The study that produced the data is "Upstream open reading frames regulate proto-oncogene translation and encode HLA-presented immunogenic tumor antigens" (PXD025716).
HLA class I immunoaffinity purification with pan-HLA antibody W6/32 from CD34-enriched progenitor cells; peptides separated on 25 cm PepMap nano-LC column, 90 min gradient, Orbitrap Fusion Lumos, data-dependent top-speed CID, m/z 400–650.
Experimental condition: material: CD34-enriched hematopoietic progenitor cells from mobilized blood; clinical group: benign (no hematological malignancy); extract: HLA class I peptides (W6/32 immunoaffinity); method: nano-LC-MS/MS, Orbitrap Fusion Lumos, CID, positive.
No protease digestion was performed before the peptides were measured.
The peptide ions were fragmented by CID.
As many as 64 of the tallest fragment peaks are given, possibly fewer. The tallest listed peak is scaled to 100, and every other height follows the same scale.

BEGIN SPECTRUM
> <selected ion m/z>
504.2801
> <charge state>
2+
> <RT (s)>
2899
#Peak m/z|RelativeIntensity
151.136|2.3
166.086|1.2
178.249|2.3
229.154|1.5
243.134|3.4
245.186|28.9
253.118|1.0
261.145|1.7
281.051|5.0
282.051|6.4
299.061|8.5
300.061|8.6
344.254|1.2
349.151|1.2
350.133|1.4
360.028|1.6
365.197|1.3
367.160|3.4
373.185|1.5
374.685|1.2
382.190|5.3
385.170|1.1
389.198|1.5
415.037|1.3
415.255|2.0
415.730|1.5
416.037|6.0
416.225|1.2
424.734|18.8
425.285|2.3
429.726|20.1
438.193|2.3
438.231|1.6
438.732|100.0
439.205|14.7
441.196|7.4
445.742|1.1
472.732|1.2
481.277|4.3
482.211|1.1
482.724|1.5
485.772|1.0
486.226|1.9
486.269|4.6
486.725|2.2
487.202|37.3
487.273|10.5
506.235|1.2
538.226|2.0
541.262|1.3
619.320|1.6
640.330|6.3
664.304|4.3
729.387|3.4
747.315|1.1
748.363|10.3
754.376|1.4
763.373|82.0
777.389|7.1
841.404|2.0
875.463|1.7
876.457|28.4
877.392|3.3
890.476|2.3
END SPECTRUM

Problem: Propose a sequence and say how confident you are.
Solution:
#1 FRSDSAVLL, secure, 98%

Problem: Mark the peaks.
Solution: {"245.19": "y2", "344.25": "y3", "373.19": "b7-H2O²⁺", "382.19": "b7²⁺", "429.73": "b8-H2O²⁺", "438.73": "b8²⁺", "506.24": "b4", "664.30": "b6", "763.37": "b7", "876.46": "b8"}

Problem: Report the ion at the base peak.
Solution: It is b8²⁺ at m/z 438.732: the first 8 residues (FRSDSAVL), charge 2+.

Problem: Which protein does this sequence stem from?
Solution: Integrin alpha-4 (ITGA4, P13612), residues 453 to 461.

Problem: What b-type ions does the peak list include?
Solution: b4, b6, b7 and b8.

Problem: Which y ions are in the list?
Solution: y2 and y3.